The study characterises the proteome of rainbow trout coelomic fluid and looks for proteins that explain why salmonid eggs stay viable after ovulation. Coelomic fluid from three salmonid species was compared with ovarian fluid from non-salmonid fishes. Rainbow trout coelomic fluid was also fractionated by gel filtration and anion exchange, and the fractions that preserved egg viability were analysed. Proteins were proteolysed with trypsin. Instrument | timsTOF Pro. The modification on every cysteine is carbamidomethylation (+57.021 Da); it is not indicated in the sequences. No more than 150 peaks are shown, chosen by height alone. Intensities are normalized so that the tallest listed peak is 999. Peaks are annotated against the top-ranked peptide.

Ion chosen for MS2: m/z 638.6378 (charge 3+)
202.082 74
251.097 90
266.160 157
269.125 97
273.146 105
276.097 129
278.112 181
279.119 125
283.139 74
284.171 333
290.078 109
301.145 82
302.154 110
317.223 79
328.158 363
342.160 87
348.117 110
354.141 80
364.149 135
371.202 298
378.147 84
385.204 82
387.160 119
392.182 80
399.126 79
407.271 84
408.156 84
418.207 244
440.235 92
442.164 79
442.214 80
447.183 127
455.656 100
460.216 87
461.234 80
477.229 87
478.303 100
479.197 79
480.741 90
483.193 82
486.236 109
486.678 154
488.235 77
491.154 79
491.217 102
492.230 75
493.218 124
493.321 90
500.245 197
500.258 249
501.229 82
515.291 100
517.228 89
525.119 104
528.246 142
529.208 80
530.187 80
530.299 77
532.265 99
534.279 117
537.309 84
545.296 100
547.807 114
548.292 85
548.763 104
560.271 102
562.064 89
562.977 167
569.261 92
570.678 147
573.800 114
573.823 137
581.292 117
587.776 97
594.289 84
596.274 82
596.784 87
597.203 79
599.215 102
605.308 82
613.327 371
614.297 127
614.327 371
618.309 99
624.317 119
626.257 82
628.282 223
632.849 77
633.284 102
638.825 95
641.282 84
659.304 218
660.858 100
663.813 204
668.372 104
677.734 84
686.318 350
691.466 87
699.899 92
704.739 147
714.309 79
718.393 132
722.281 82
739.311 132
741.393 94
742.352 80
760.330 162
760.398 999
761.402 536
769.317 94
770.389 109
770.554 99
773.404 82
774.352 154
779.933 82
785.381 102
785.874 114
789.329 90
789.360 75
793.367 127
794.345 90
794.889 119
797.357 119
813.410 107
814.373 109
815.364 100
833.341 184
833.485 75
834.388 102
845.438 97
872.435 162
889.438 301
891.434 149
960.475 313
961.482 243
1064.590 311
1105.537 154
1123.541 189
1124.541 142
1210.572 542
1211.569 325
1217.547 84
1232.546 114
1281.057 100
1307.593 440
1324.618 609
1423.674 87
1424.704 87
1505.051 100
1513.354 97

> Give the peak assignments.
266.160: y2-H2O, 284.171: y2, 328.158: b3, 354.141: int. ESH, 364.149: int. YAE, 371.202: y3, 461.234: int. AEFI, 480.741: y8²⁺, 491.217: b4, 500.245: y4, 596.784: y10-H2O²⁺, 613.327: y5, 686.318: b6-H2O, 760.398: y6, 761.402: y6 M+1, 889.438: y7, 891.434: y15-H2O²⁺, 960.475: y8, 961.482: y8 M+1, 1105.537: y9-H2O, 1123.541: y9, 1124.541: y9 M+1, 1210.572: y10, 1211.569: y10 M+1, 1307.593: y11-NH3, 1324.618: y11, 1423.674: y12

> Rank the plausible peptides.
NVNYVNSYAEFIESHK
P(correct): 99%
Alternative assignments: none close

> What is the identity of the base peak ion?
The ion y6 gives the peak at m/z 760.398; it corresponds to the last 6 residues (FIESHK), charge 1+.